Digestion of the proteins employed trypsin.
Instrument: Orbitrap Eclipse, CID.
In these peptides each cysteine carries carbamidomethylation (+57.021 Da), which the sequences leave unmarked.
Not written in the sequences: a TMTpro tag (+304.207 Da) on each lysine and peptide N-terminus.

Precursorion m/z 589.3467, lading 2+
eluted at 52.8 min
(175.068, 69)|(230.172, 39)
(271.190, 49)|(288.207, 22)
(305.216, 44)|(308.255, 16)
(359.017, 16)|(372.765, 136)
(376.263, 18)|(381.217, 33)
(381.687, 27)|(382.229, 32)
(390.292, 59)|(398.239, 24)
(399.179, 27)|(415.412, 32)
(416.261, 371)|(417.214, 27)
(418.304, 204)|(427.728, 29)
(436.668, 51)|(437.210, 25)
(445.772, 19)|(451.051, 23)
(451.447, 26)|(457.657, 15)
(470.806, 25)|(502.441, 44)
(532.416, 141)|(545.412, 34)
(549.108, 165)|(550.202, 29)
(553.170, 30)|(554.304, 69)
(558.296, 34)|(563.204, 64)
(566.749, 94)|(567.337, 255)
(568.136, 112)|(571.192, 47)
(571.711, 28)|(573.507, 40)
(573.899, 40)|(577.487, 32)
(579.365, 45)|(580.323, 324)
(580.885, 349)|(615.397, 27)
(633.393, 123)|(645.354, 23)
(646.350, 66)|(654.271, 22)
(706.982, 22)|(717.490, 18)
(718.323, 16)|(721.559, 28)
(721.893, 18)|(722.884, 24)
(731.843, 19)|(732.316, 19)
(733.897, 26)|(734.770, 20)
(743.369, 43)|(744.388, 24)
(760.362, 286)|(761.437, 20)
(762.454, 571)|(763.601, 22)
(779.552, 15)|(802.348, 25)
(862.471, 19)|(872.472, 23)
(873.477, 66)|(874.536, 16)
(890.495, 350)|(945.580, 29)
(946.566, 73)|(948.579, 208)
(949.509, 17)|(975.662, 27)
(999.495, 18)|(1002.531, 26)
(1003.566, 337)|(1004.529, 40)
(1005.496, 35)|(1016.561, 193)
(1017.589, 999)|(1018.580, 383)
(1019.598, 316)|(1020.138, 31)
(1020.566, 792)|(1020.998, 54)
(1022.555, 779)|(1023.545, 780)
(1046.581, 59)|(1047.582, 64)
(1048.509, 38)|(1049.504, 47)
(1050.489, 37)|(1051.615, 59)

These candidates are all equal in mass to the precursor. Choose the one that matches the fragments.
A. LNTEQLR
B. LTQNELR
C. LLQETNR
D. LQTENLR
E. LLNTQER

The peptide is LNTEQLR (A).

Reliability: 0.99
Fragment ions: 288.21 y2, 305.22 cleaved tag, 390.29 a1, 416.26 y3, 418.30 b1, 580.32 parent-H2O++, 615.40 b3-H2O, 633.39 b3, 646.35 y5, 743.37 y6-NH3, 762.45 b4, 872.47 b5-H2O, 873.48 b5-NH3, 890.50 b5, 1003.57 b6